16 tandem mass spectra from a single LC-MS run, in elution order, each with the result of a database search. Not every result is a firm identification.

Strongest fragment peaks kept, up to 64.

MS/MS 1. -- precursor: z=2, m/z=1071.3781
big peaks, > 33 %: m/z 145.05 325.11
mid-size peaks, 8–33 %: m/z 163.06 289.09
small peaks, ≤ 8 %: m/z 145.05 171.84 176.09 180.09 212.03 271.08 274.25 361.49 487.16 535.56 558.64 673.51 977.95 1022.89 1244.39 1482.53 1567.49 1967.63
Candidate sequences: unidentified
Observed mass: 2140.742 Da

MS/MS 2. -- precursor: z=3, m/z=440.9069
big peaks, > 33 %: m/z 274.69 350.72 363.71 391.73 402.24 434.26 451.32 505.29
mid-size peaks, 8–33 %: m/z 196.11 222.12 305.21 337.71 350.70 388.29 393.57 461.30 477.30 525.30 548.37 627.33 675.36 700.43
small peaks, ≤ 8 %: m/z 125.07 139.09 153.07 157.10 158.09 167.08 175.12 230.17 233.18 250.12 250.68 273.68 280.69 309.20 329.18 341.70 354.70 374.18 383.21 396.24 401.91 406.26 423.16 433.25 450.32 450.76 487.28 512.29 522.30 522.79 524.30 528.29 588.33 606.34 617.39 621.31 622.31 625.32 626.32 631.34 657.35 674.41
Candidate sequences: unknown
Observed mass: 1319.699 Da

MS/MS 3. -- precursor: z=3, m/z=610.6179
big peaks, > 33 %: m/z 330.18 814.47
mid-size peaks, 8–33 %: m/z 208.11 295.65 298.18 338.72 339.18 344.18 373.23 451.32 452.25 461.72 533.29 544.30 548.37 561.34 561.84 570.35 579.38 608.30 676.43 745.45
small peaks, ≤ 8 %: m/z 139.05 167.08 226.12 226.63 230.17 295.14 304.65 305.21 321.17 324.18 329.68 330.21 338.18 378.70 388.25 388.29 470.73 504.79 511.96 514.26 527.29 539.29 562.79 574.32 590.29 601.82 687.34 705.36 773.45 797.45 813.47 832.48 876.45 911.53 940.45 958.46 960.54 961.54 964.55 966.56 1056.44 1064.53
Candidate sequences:
#1 [TMTpro]-M[Oxidation]SS[Phospho]PPSS[Phospho]PQK[TMTpro] (prob. 80%)
#2 [TMTpro]-M[Oxidation]S[Phospho]SPPSS[Phospho]PQK[TMTpro] (prob. 15%)
Protein: Fibronectin type-III domain-containing protein 3A (FNDC3A, Q9Y2H6) | Observed mass: 1828.832 Da
Peak annotations for the first candidate:
451.32,y1+
608.30,b3-H3PO4+
338.72,y3++
452.25,b1+
676.43,y3+
373.23,y4-H3PO4++
579.38,y2+
745.45,y4-H3PO4+
305.21,cleaved tag
562.79,y7++
330.21,y3-NH3++
832.48,y5-H3PO4+
1056.44,b7-H3PO4+
514.26,y6++
705.36,b4-H3PO4+

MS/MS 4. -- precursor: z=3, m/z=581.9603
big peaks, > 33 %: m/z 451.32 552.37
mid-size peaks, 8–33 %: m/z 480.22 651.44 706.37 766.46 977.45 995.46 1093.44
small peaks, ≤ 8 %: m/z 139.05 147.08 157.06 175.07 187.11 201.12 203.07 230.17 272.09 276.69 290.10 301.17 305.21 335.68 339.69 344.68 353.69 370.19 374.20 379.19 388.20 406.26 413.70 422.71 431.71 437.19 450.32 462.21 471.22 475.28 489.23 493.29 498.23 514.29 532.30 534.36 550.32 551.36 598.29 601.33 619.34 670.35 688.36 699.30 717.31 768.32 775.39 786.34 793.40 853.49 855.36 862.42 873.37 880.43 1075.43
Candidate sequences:
#1 [TMTpro]-TSGS[Phospho]SSSDVTK[TMTpro] (prob. 90%)
#2 [TMTpro]-TS[Phospho]GSSSSDVTK[TMTpro] (prob. 10%)
Modifications: a TMTpro tag on the N-terminus, phosphorylation on S4 and a TMTpro tag on K11 | Protein: Cytospin-B (SPECC1, Q5M775) | Observed mass: 1742.859 Da
Peak annotations for the first candidate:
552.37,y2+
451.32,y1+
1093.44,b8+
995.46,b8-H3PO4+
651.44,y3+
706.37,b5-H3PO4+
766.46,y4+
157.06,int(SS-H2O)
619.34,b4-H3PO4+
699.30,b4-H2O+
717.31,b4+
786.34,b5-H2O+
272.09,int(SSD-H2O)
550.32,b3+
532.30,b3-H2O+
290.10,int(SSD)
406.26,b1+
175.07,int(SS)
793.40,b6-H3PO4+
305.21,cleaved tag
276.69,y2++
475.28,b2-H2O+
853.49,y5+
1075.43,b8-H2O+
201.12,int(VT)
873.37,b6-H2O+
147.08,int(SS-CO)
493.29,b2+
203.07,int(SD)
534.36,y2-H2O+
880.43,b7-H3PO4+

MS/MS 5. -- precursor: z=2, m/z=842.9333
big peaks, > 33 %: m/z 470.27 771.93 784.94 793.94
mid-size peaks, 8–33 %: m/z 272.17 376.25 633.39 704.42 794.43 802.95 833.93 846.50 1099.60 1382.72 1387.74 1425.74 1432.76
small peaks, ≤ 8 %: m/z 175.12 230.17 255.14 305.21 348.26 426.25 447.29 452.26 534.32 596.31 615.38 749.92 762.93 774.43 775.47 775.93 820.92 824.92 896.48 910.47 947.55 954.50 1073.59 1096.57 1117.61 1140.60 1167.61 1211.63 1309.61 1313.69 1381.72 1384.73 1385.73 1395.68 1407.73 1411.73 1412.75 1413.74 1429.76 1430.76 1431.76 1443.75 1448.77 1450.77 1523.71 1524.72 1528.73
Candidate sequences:
#1 [TMTpro]-AASVAAATTS[Phospho]PTPR (prob. 95%)
Modifications: a TMTpro tag on the N-terminus and phosphorylation on S10 | Protein: Zinc finger protein 652 (ZNF652, Q9Y2D9) | Observed mass: 1683.852 Da
Peak annotations:
793.94,precursor-H3PO4++
470.27,y4+
272.17,y2+
376.25,b1+
833.93,precursor-H2O++
633.39,b4+
846.50,b7+
704.42,b5+
1117.61,b10-H3PO4+
447.29,b2+
775.47,b6+
534.32,b3+
255.14,y2-NH3+
947.55,b8+
452.26,y4-H2O+
175.12,y1+
954.50,y10-H3PO4+
1211.63,y13-H3PO4+
348.26,a1+
615.38,b4-H2O+
1140.60,y12-H3PO4+
1309.61,y13+
305.21,cleaved tag
1395.68,b12-H2O+

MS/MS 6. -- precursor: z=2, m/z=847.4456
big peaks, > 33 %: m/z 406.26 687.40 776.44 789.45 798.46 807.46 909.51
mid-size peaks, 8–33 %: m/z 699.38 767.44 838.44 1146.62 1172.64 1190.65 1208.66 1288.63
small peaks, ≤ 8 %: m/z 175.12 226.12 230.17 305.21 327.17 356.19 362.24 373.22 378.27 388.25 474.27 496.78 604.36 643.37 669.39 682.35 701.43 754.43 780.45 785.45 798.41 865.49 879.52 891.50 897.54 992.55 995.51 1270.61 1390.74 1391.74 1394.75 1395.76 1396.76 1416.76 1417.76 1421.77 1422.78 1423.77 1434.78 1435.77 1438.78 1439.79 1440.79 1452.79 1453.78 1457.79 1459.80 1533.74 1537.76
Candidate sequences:
#1 [TMTpro]-TPTT[Phospho]PLPQTPTR (prob. 99%)
Modifications: a TMTpro tag on the N-terminus and phosphorylation on T4 | Protein: Fibroblast growth factor receptor substrate 2 (FRS2, Q8WU20) | Observed mass: 1692.877 Da
Peak annotations:
909.51,y8+
798.46,precursor-H3PO4++
406.26,b1+
687.40,b4-H3PO4+
699.38,y6+
1190.65,y11-H3PO4+
838.44,precursor-H2O++
1288.63,y11+
992.55,y9-H3PO4+
305.21,cleaved tag
356.19,y3-NH3+
378.27,a1+
373.22,y3+
682.35,y6-NH3+
995.51,b6+
897.54,b6-H3PO4+
175.12,y1+
604.36,b3+
226.12,int(PQ)
891.50,y8-H2O+
474.27,y4+
496.78,y9-H3PO4++
1270.61,y11-H2O+
327.17,int(PQT)

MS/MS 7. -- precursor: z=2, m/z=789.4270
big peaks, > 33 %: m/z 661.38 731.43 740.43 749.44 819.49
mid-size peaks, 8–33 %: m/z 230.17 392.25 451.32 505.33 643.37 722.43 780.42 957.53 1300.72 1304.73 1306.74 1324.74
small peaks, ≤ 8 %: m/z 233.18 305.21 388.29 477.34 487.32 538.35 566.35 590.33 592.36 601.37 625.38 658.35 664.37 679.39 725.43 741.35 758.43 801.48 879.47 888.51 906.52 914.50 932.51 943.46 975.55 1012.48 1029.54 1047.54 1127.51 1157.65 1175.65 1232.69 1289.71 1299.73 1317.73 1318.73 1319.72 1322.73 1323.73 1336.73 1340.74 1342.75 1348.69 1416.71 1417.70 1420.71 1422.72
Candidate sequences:
#1 [TMTpro]-SLSS[Phospho]PPSSK[TMTpro] (prob. 98%)
Modifications: a TMTpro tag on the N-terminus, phosphorylation on S4 and a TMTpro tag on K9 | Protein: Nuclear factor 1 B-type (NFIB, O00712) | Observed mass: 1576.839 Da
Peak annotations:
819.49,y5+
740.43,precursor-H3PO4++
661.38,b4-H3PO4+
722.43,y4+
392.25,b1+
505.33,b2+
451.32,y1+
780.42,precursor-H2O++
592.36,b3+
305.21,cleaved tag
888.51,y6-H3PO4+
625.38,y3+
538.35,y2+
801.48,y5-H2O+
975.55,y7-H3PO4+
487.32,b2-H2O+
477.34,a2+
758.43,b5-H3PO4+
741.35,b4-H2O+

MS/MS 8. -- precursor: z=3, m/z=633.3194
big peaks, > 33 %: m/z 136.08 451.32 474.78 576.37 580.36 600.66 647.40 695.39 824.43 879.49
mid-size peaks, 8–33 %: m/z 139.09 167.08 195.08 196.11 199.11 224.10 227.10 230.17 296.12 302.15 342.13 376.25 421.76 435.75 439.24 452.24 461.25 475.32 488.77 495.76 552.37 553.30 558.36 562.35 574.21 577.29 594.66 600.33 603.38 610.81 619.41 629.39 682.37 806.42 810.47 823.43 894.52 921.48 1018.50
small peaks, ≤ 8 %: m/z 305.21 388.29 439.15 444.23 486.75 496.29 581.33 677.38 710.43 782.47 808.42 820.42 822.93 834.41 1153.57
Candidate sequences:
#1 [TMTpro]-AVTAYS[Phospho]PEDEK[TMTpro] (prob. 99%)
Modifications: a TMTpro tag on the N-terminus, phosphorylation on S6 and a TMTpro tag on K11 | Protein: Uncharacterized protein KIAA0513 (KIAA0513, O60268) | Observed mass: 1896.936 Da
Peak annotations:
647.40,b4+
695.39,y3+
451.32,y1+
576.37,b3+
879.49,b6-H3PO4+
580.36,y2+
824.43,y4+
600.66,precursor-H3PO4+++
136.08,Imm-Y
475.32,b2+
461.25,y5++
376.25,b1+
806.42,y4-H2O+
577.29,y7-H3PO4++
629.39,b4-H2O+
558.36,b3-H2O+
810.47,b5+
227.10,int(PE)
495.76,y6-H3PO4++
199.11,int(PE-CO)
562.35,y2-H2O+
619.41,a4+
452.24,y5-H2O++
342.13,int(PED)
921.48,y5+
305.21,cleaved tag
782.47,a5+
1153.57,y7-H3PO4+
677.38,y3-H2O+

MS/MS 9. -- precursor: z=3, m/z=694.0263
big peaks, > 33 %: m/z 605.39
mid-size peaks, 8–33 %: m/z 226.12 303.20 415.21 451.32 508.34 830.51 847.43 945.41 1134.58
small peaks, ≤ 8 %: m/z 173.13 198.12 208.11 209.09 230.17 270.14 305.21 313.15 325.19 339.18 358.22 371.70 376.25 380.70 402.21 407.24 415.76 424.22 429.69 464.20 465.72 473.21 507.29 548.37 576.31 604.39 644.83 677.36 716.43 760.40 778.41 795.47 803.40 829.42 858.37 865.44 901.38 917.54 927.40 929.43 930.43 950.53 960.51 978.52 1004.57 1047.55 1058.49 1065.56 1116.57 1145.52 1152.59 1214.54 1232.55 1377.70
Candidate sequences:
#1 [TMTpro]-AMS[Phospho]TTSISSPQPGK[TMTpro] (prob. 90%)
#2 [TMTpro]-AMST[Phospho]TSISSPQPGK[TMTpro] (prob. 5%)
Modifications: a TMTpro tag on the N-terminus, phosphorylation on S3 and a TMTpro tag on K14 | Protein: Drebrin-like protein (DBNL, Q9UJU6) | Observed mass: 2079.057 Da
Peak annotations for the first candidate:
605.39,y3+
226.12,int(PQ)
303.20,y3++
830.51,y5+
508.34,y2+
945.41,b6-H2O+
451.32,y1+
865.44,b6-H3PO4+
198.12,int(PQ-CO)
978.52,b7-H3PO4+
1058.49,b7-H2O+
716.43,y4-NH3+
376.25,b1+
677.36,b4-H3PO4+
778.41,b5-H3PO4+
1152.59,b9-H3PO4+
507.29,b2+
415.76,y5++
576.31,b3-H3PO4+
1145.52,b8-H2O+
1065.56,b8-H3PO4+
407.24,y5-NH3++
1004.57,y7+
858.37,b5-H2O+
1232.55,b9-H2O+
305.21,cleaved tag
917.54,y6+
1377.70,b11-H3PO4+
313.15,int(SPQ)

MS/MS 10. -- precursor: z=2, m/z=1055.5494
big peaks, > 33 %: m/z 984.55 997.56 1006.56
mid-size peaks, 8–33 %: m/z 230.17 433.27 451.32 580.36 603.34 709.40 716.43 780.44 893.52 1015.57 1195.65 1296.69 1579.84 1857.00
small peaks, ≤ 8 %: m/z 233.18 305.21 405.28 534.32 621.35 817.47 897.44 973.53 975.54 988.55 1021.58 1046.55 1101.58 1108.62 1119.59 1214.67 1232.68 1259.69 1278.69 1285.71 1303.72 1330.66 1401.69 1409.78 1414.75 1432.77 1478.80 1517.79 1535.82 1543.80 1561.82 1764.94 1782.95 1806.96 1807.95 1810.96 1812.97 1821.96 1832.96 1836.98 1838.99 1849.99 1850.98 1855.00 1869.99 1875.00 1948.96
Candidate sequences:
#1 [TMTpro]-QTS[Phospho]LTSSQLAEEK[TMTpro] (prob. 98%)
Modifications: a TMTpro tag on the N-terminus, phosphorylation on S3 and a TMTpro tag on K13 | Protein: Angiomotin-like protein 1 (AMOTL1, Q8IY63) | Observed mass: 2109.084 Da
Peak annotations:
1006.56,precursor-H3PO4++
433.27,b1+
451.32,y1+
780.44,y4+
580.36,y2+
709.40,y3+
603.34,b3-H3PO4+
893.52,y5+
1195.65,y8+
716.43,b4-H3PO4+
1579.84,y12-H3PO4+
1296.69,y9+
1108.62,y7+
305.21,cleaved tag
534.32,b2+
1409.78,y10+
1046.55,precursor-H2O++
1478.80,y11-H3PO4+
1119.59,b8-H3PO4+
1021.58,y6+
1232.68,b9-H3PO4+
405.28,a1+
1432.77,b11-H3PO4+
817.47,b5-H3PO4+
1330.66,b9+
1303.72,b10-H3PO4+
897.44,b5-H2O+
1278.69,y9-H2O+
1401.69,b10+

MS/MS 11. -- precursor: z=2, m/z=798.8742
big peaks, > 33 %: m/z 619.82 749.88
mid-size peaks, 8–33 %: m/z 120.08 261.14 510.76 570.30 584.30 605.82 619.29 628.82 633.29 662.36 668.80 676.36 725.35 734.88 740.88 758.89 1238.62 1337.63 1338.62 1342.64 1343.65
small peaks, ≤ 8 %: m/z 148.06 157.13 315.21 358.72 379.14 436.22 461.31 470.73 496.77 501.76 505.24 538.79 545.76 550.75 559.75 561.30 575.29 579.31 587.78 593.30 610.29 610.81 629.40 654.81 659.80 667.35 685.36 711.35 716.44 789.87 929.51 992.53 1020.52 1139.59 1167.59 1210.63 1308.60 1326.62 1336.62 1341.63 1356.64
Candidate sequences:
#1 [TMTpro]-RVS[Phospho]SGSC[Carbamidomethyl]FALE (prob. 90%)
#2 [TMTpro]-RVSS[Phospho]GSC[Carbamidomethyl]FALE (prob. 10%)
Modifications: a TMTpro tag on the N-terminus, phosphorylation on S3 and carbamidomethylation on C7 | Protein: Mitochondrial carrier homolog 1 (MTCH1, Q9NZJ7) | Observed mass: 1595.734 Da
Peak annotations for the first candidate:
749.88,precursor-H3PO4++
619.82,b9-H3PO4++
668.80,b9++
584.30,b8-H3PO4++
676.36,b10-H3PO4++
633.29,b8++
261.14,y2+
1238.62,b9-H3PO4+
725.35,b10++
120.08,Imm-F
510.76,b7-H3PO4++
148.06,y1+
789.87,precursor-H2O++
550.75,b7-H2O++
716.44,b4-H3PO4+
659.80,b9-H2O++
470.73,b6-H2O++
1167.59,b8-H3PO4+
629.40,b3-H3PO4+
461.31,b1+
559.75,b7++
379.14,int(C[Carbamidomethyl]FA)
1020.52,b7-H3PO4+
436.22,b5++

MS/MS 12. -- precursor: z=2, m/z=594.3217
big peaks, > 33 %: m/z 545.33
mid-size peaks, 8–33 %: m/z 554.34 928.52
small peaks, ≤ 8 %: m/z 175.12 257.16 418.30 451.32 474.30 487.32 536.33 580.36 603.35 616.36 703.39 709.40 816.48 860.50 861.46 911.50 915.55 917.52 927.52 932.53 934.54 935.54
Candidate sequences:
#1 [TMTpro]-IS[Phospho]ESLVR (prob. 99%)
Modifications: a TMTpro tag on the N-terminus and phosphorylation on S2 | Protein: E3 ubiquitin-protein ligase UBR4 (UBR4, Q5T4S7) | Observed mass: 1186.629 Da
Peak annotations:
545.33,precursor-H3PO4++
175.12,y1+
816.48,b5-H3PO4+
474.30,y4+
703.39,b4-H3PO4+
915.55,b6-H3PO4+
603.35,y5+
257.16,y2-NH3+
418.30,b1+
616.36,b3-H3PO4+
487.32,b2-H3PO4+

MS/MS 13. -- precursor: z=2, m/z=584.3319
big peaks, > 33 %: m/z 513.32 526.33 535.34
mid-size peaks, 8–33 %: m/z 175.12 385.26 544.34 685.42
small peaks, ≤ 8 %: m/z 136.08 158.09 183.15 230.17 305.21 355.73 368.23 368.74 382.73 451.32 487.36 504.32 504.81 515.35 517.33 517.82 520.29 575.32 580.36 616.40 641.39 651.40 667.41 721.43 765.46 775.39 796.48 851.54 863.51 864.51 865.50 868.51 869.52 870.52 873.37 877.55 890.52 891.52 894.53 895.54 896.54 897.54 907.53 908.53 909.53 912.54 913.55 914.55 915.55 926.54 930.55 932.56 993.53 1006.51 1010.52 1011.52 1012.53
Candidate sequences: no confident match
Observed mass: 1166.649 Da

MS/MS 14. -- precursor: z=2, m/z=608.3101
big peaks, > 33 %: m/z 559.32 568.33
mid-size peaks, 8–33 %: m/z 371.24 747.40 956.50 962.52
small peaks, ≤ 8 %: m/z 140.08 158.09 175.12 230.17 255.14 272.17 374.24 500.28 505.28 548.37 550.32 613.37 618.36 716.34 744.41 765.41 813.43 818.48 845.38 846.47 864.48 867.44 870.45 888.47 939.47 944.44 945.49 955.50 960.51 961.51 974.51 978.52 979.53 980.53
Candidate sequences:
#1 [TMTpro]-S[Phospho]MLEVPR (prob. 99%)
Modifications: a TMTpro tag on the N-terminus and phosphorylation on S1 | Observed mass: 1214.606 Da
Peak annotations:
559.32,precursor-H3PO4++
371.24,y3+
747.40,b4-H3PO4+
272.17,y2+
255.14,y2-NH3+
846.47,b5-H3PO4+
175.12,y1+
744.41,y6+
845.38,b4+
505.28,b2-H3PO4+
618.36,b3-H3PO4+
500.28,y4+
613.37,y5+
716.34,b3+
158.09,y1-NH3+

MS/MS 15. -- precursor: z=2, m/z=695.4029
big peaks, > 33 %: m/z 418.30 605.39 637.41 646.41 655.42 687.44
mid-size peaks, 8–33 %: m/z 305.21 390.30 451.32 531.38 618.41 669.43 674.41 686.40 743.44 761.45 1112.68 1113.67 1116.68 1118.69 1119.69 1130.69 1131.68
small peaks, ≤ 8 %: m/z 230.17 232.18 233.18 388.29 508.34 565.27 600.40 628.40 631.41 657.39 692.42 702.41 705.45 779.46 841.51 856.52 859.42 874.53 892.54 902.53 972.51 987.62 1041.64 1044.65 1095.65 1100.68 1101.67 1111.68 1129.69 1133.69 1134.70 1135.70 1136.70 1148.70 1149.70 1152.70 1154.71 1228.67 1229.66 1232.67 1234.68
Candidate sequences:
#1 [TMTpro]-LLSS[Phospho]PGK[TMTpro] (prob. 85%)
#2 [TMTpro]-LISS[Phospho]PGK[TMTpro] (prob. 10%)
Modifications: a TMTpro tag on the N-terminus, phosphorylation on S4 and a TMTpro tag on K7 | Observed mass: 1388.791 Da
Peak annotations for the first candidate:
646.41,precursor-H3PO4++
605.39,y3+
687.44,b4-H3PO4+
418.30,b1+
531.38,b2+
305.21,cleaved tag
451.32,y1+
390.30,a1+
761.45,y5-H3PO4+
674.41,y4-H3PO4+
618.41,b3+
686.40,precursor-H2O++
874.53,y6-H3PO4+
859.42,y5+
508.34,y2+
972.51,y6+
841.51,b6-H3PO4+
600.40,b3-H2O+

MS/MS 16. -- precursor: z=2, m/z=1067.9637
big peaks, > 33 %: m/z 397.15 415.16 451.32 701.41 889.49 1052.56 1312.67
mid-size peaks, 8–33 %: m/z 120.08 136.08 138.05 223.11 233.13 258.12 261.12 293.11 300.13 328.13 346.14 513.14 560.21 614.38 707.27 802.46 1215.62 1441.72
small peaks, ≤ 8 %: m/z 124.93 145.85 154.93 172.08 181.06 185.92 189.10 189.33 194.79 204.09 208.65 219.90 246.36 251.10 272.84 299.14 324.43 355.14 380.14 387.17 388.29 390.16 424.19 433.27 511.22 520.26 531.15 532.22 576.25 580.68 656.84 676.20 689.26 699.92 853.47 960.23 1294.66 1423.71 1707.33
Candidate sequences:
#1 [Acetyl]-SS[Phospho]FSYEPYYSTSYK[TMTpro] (prob. 75%)
#2 [Acetyl]-S[Phospho]SFSYEPYYSTSYK[TMTpro] (prob. 15%)
Protein: Neurofilament light polypeptide (NEFL, P07196) | Observed mass: 2133.913 Da
Peak annotations for the first candidate:
1312.67,y8+
889.49,y5+
701.41,y3+
1052.56,y6+
451.32,y1+
136.08,Imm-Y
614.38,y2+
120.08,Imm-F
802.46,y4+
513.14,b4-H2O+
233.13,int(PY-CO)
346.14,b3-H3PO4+
261.12,int(PY)
293.11,int(YE)
223.11,int(SY-CO)
1441.72,y9+
1215.62,y7+
424.19,int(PYY)
531.15,b4+
656.84,y8++
1294.66,y8-H2O+
380.14,int(SYE)
676.20,b5-H2O+
251.10,int(SY)
511.22,int(PYYS)
1423.71,y9-H2O+
390.16,int(YEP)

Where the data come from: Species sampled: Homo sapiens. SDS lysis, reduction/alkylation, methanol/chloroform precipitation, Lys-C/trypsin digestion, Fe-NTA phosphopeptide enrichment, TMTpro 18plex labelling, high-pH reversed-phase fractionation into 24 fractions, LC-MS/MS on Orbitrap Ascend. Experimental condition: run type: fraction series; extract: Fe-NTA phosphopeptide enrichment; fraction: 14. The peptides come from proteins digested with trypsin. Recorded with HCD fragmentation (instrument: Orbitrap Ascend).